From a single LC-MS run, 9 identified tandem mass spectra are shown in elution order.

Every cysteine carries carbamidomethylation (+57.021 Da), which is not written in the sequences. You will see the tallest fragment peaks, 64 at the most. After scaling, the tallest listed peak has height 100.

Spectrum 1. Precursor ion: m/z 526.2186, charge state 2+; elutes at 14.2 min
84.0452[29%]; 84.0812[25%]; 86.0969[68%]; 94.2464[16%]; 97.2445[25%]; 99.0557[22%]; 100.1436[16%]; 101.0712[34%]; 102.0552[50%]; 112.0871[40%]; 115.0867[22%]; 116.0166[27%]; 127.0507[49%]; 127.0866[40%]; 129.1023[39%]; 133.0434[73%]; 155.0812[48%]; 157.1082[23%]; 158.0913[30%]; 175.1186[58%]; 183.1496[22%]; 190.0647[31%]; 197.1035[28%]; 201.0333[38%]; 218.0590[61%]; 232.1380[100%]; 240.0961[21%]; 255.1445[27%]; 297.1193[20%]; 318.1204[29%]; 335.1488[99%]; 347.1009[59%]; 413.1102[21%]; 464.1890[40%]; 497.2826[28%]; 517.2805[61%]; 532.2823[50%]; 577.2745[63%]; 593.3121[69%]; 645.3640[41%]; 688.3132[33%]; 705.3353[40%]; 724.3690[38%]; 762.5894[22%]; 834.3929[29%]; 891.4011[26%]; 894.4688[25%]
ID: CGEQLECR (almost certain)
Modified residues: only the fixed ones
Calculated monoisotopic mass: 1050.4223 Da
Fragment matches: 335.1488 y2; 133.0434 a1; 86.0969 imm. L/I; 577.2745 y4; 218.0590 b2; 347.1009 b3; 175.1186 y1; 102.0552 imm. E; 705.3353 y5; 464.1890 y3; 112.0871 imm. R-17; 101.0712 imm. Q; 688.3132 y5-17; 190.0647 a2; 158.0913 y1-17; 318.1204 y2-17; 84.0452 imm. E-18; 891.4011 y7; 157.1082 y1-18

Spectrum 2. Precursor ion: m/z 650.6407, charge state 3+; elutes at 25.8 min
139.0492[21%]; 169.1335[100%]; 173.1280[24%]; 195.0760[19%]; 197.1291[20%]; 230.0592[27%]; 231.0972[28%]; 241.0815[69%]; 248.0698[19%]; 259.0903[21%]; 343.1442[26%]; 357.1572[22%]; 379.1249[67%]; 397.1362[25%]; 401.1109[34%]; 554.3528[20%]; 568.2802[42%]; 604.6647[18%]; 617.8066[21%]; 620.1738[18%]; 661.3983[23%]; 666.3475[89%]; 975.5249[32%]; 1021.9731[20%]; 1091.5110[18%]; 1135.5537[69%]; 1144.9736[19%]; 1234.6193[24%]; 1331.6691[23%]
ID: EECSIPVCGQEGRTTVK (highly likely)
Modified residues: only the fixed ones
Calculated monoisotopic mass: 1948.8983 Da
Fragment matches: 169.1335 internal PV-28; 666.3475 y12^2; 1135.5537 y10; 241.0815 b2-18; 568.2802 y10^2; 401.1109 b3-18; 975.5249 y9; 231.0972 a2; 230.0592 internal CS-18; 1234.6193 y11; 1331.6691 y12; 661.3983 y6; 357.1572 internal PVC; 617.8066 y11^2; 259.0903 b2; 197.1291 internal PV; 248.0698 internal CS

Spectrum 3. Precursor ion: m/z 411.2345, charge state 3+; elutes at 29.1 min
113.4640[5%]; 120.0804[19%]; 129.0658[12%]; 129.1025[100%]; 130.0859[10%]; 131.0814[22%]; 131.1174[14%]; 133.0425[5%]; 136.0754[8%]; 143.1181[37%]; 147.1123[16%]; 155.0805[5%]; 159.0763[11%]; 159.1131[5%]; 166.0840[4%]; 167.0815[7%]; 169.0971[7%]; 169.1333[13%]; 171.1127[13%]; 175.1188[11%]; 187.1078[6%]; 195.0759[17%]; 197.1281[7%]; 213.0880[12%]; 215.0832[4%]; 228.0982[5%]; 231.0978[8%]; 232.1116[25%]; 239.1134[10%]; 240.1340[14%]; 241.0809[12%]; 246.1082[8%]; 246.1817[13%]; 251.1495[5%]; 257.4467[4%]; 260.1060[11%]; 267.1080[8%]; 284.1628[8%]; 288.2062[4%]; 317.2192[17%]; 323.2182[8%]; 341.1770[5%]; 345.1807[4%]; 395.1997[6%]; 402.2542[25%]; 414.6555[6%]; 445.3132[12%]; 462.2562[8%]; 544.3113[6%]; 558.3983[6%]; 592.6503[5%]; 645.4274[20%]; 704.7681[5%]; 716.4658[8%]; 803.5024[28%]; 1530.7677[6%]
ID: EEAVSASLKGLK (almost certain)
Modified residues: none
Calculated monoisotopic mass: 1230.6820 Da
Fragment matches: 129.1025 y1-18; 803.5024 y8; 402.2542 y8^2; 645.4274 y6; 317.2192 y3; 147.1123 y1; 241.0809 b2-18; 445.3132 y4; 130.0859 y1-17; 231.0978 a2; 246.1082 internal SAS; 323.2182 y6^2; 716.4658 y7; 558.3983 y5; 228.0982 internal SAS-18; 159.1131 y3^2

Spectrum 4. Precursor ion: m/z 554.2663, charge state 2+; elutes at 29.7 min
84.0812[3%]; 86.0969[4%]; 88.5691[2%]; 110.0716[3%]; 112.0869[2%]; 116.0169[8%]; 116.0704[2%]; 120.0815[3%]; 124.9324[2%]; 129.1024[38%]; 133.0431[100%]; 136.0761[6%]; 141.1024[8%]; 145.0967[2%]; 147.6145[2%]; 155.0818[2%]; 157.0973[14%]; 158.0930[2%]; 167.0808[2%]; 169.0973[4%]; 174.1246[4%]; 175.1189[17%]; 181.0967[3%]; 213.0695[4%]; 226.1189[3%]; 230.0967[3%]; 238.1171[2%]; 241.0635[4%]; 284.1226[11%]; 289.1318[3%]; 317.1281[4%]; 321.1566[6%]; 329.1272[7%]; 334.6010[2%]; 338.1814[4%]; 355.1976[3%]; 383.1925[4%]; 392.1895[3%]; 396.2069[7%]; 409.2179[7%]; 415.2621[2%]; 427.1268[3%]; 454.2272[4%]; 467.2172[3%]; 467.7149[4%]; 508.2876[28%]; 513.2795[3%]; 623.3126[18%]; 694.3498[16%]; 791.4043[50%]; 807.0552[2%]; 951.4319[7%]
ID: GVCPADVAYR (almost certain)
Modified residues: only the fixed ones
Calculated monoisotopic mass: 1106.5179 Da
Fragment matches: 133.0431 imm. C(cam); 791.4043 y7; 129.1024 a2; 508.2876 y4; 623.3126 y5; 175.1189 y1; 694.3498 y6; 157.0973 b2; 284.1226 internal PAD; 141.1024 internal PA-28; 409.2179 y3; 396.2069 y7^2; 951.4319 y8; 329.1272 internal CPA; 136.0761 imm. Y; 321.1566 y2-17; 338.1814 y2; 467.7149 y8-18^2 M+1; 454.2272 internal PADVA; 169.0973 internal PA; 317.1281 b3; 383.1925 internal PADV; 467.2172 y8-18^2; 289.1318 a3; 392.1895 y3-17; 112.0869 imm. R-17; 158.0930 y1-17

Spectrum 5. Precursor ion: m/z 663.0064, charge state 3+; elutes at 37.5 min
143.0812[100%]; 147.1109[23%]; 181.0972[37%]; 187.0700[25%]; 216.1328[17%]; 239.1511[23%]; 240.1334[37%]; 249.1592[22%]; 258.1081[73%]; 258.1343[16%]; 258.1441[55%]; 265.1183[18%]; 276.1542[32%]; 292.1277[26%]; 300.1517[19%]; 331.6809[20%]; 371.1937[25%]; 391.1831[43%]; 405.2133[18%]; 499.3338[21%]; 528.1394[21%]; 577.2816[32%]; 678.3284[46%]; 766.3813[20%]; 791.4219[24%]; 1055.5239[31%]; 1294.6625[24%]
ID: AAAGELYQKTYLTSVDEK (highly likely)
Modified residues: none
Calculated monoisotopic mass: 1985.9946 Da
Fragment matches: 143.0812 b2; 258.1081 internal AGE; 258.1441 y2-18; 678.3284 y6; 391.1831 y3; 276.1542 y2; 577.2816 y5; 1055.5239 y9; 292.1277 internal YQ; 371.1937 internal AGEL; 187.0700 internal GE; 791.4219 y7; 1294.6625 y11-17; 147.1109 y1; 265.1183 internal TY; 405.2133 internal LYQ

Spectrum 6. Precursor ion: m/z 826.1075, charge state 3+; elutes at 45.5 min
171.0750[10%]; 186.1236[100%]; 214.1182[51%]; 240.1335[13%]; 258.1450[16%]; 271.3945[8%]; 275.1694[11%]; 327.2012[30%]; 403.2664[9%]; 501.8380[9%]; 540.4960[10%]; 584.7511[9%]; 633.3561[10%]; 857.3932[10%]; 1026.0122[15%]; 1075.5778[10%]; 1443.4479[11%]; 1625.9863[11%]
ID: NVLVTLYERDEGNNLLTEKQK (highly likely)
Modified residues: none
Calculated monoisotopic mass: 2475.2969 Da
Fragment matches: 186.1236 a2; 214.1182 b2; 327.2012 b3; 258.1450 y2-17; 1026.0122 y17^2; 275.1694 y2; 633.3561 y5; 403.2664 y3

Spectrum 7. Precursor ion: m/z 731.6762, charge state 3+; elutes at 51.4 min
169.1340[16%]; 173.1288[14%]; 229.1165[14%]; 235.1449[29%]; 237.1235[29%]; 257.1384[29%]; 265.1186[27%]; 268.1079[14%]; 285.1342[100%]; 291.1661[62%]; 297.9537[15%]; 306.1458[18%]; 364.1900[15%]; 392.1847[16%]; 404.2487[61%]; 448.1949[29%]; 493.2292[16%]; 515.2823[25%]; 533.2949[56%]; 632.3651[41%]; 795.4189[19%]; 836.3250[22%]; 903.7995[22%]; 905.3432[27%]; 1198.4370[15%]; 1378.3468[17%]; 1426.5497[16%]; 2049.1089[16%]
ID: FHYGSEDSLGGFTYVEIGSK (highly likely)
Modified residues: none
Calculated monoisotopic mass: 2192.0062 Da
Fragment matches: 285.1342 b2; 291.1661 y3; 404.2487 y4; 533.2949 y5; 632.3651 y6; 257.1384 a2; 448.1949 b3; 237.1235 internal TY-28; 905.3432 b8-18; 265.1186 internal TY; 515.2823 y5-18; 836.3250 b7; 795.4189 y7; 306.1458 internal GFT; 493.2292 internal TYVE; 229.1165 internal VE

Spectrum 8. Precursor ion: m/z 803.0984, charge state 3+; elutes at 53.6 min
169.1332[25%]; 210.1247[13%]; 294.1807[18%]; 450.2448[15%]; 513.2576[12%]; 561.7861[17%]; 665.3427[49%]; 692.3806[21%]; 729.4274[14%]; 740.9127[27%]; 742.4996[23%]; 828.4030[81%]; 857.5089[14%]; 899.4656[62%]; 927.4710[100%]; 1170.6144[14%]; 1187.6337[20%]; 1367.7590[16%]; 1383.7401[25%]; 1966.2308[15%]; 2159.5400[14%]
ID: FVRFDYVPPVNTDDLNRIVK (highly likely)
Modified residues: none
Calculated monoisotopic mass: 2406.2696 Da
Fragment matches: 927.4710 b7; 828.4030 b6; 665.3427 b5; 740.9127 y13^2; 1383.7401 y12; 742.4996 y6; 692.3806 y12^2; 1187.6337 y10; 294.1807 internal VPP; 1170.6144 y10-17; 857.5089 y7

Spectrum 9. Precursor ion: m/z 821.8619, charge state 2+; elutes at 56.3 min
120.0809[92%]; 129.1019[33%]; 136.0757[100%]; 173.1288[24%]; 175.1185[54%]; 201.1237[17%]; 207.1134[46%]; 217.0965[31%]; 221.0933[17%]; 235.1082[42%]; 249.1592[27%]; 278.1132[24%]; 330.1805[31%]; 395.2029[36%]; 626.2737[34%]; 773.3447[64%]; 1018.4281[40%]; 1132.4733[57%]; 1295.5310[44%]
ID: FSIYNNMFCAGYR (almost certain)
Modified residues: only the fixed ones
Calculated monoisotopic mass: 1641.7068 Da
Fragment matches: 136.0757 imm. Y; 120.0809 imm. F; 773.3447 y6; 1132.4733 y9; 175.1185 y1; 207.1134 a2; 1295.5310 y10; 235.1082 b2; 1018.4281 y8; 395.2029 y3; 626.2737 y5; 330.1805 b3-18; 217.0965 b2-18; 173.1288 internal SI-28; 278.1132 internal YN; 221.0933 internal GY; 201.1237 internal SI

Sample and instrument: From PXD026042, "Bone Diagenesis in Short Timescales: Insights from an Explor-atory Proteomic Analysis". The sample comes from Rattus rattus. Exploratory bottom-up proteomics of rat limb bones to see how post-mortem conditions affect bone protein decay over short forensic timescales. Whole carcasses and excised fleshed limbs were exposed on a plastic surface, and defleshed bones were buried in soil. Samples were retrieved at intervals over 28 weeks, with 0-week controls. Bone decalcified in 10% formic acid; the insoluble pellet was extracted with guanidine hydrochloride, buffer-exchanged, reduced, alkylated, trypsin-digested and C18-desalted; nanoLC-MS/MS on a Q Exactive Plus with a top-10 DDA method. Experimental condition: material: limb bone; extract: acid-insoluble guanidine hydrochloride extract. Enzyme used for proteolysis: trypsin.